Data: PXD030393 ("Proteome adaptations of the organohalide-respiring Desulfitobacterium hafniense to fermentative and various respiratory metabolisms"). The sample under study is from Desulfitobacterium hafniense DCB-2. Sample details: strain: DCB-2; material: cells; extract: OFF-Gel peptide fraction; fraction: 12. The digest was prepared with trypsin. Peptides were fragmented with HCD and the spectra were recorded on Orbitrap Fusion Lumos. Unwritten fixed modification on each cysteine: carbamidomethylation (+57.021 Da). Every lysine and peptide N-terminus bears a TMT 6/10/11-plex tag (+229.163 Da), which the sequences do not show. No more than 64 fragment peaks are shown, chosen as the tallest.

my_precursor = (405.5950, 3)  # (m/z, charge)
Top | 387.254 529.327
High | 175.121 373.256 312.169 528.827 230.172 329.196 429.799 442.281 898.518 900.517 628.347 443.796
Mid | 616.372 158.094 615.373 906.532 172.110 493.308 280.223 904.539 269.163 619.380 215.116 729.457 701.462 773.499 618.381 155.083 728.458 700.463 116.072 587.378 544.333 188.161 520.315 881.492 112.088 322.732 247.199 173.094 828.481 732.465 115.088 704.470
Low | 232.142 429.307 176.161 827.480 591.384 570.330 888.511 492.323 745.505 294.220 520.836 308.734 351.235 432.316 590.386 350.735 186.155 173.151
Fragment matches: b3++ 387.254; y1 175.121; y3-NH3 312.169; intact tag 230.172; y3 329.196; y4 442.281; y6 628.347; b4++ 443.796; y1-NH3 158.094; y2-NH3 215.116; b3 773.499; int PG 155.083; Imm-R-NH3 112.088; b2++ 322.732; y2 232.142; b5++ 492.323; a3 745.505; b1++ 294.220; b6++ 520.836
Hits:
- KGEIPGR	confident, 99%
PTMs: only the fixed ones | Formula: C48[13C]8H97N13[15N]2O14 | Calculated mass: 1213.7549 Da | Precursor error: +6.8 ppm | Bond coverage: 6 of 6 | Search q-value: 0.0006 | From protein: Large ribosomal subunit assembly factor BipA (bipA, B8FWE0) | Protein positions: 477-483 | Order not fixed by the main ion series: none